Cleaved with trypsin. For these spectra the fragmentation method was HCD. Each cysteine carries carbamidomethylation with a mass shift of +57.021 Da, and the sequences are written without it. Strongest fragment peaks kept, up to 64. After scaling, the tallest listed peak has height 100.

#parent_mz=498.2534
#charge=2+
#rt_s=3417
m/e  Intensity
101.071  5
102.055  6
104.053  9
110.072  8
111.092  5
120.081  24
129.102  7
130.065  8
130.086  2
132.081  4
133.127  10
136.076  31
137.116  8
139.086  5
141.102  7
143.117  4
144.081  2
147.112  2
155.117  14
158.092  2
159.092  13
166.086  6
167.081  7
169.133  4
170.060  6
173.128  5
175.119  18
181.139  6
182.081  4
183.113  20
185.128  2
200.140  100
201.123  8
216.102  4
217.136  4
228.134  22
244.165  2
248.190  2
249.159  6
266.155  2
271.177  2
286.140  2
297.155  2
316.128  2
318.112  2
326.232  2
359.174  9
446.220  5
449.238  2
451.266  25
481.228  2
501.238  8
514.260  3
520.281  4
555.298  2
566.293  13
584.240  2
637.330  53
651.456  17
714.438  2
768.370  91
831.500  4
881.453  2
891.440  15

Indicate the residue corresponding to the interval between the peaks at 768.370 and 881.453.
Peak-to-peak difference 113.083; matches leucine or isoleucine (L/I), residue mass 113.084.

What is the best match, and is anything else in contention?
NLMADYLR [99%]

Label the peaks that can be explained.
200.140: a2; 768.370: y6; 637.330: y5; 136.076: immonium Y; 451.266: y3; 228.134: b2; 175.119: y1; 566.293: y4; 359.174: b3; 104.053: immonium M; 271.177: y2-NH3; 318.112: int(MAD); 881.453: y7; 158.092: y1-NH3

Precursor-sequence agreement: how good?
Referenced to the computed m/z of 498.2526, the error is +1.7 ppm.